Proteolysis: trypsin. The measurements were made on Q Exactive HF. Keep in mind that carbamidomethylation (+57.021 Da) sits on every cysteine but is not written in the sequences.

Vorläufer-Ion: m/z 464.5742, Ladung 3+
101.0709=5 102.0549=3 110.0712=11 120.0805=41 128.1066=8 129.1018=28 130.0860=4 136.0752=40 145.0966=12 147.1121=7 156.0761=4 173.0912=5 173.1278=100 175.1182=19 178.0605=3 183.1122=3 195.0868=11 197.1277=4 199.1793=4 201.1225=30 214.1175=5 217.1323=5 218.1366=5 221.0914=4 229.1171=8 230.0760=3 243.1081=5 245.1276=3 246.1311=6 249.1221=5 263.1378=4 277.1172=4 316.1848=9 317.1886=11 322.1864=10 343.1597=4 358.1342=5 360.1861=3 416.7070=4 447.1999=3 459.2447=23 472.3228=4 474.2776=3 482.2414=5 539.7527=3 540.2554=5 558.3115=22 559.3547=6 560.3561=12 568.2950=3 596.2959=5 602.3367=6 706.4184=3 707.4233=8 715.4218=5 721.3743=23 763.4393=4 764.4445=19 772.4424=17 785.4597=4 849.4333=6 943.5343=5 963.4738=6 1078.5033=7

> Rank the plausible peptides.
SILDNQYVHFR
Posterior probability: 99%

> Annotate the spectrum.
Q immonium (101.0709); H immonium (110.0712); F immonium (120.0805); Y immonium (136.0752); a2 (173.1278); y1 (175.1182); b2-H2O (183.1122); b2 (201.1225); int LD (229.1171); int DN (230.0760); int NQ (243.1081); int YV (263.1378); y2 (322.1864); int LDN (343.1597); int DNQ (358.1342); y6-NH3^2 (416.7070); y3 (459.2447); y7^2 (482.2414); y8^2 (539.7527); y8^2+i (540.2554); y4 (558.3115); y9^2 (596.2959); y5 (721.3743); y6 (849.4333); y7 (963.4738); y8 (1078.5033)